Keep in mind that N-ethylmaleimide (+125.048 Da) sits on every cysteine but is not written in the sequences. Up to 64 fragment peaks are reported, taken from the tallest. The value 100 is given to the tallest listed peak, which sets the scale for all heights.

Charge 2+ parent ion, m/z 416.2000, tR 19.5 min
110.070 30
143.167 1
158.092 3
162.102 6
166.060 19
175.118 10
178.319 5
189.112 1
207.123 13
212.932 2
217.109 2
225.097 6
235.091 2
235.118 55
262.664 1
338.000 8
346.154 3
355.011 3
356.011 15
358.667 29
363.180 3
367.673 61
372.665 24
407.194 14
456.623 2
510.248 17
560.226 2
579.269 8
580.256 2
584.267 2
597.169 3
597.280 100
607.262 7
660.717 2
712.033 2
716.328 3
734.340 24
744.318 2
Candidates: {"PHSFGMR": "99%"}
Modified residues: none
Mass error: -0.4 ppm
Intensity explained: 78%
Bond coverage: 5 of 6
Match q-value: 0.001
Ion assignments:
mz,ion
110.07,imm H
158.09,y1-NH3
175.12,y1
207.12,a2
217.11,b2-H2O
225.10,HS internal
235.12,b2
346.15,y3-NH3
358.67,y6-H2O++
363.18,y3
367.67,y6++
407.19,p-H2O++
510.25,y4
579.27,y5-H2O
580.26,y5-NH3
597.28,y5
716.33,y6-H2O
734.34,y6

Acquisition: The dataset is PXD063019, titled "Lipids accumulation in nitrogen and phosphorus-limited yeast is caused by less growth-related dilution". The study covers Yarrowia lipolytica and Rhodotorula toruloides. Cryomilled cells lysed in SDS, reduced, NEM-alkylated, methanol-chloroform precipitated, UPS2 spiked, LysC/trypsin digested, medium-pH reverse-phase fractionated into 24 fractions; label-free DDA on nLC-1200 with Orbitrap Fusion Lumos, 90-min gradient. Experimental condition: strain: IFO0880; material: cells; method: label-free data-dependent acquisition, Orbitrap Fusion Lumos. The proteins underwent trypsin digestion. The technique used to fragment the peptides was HCD.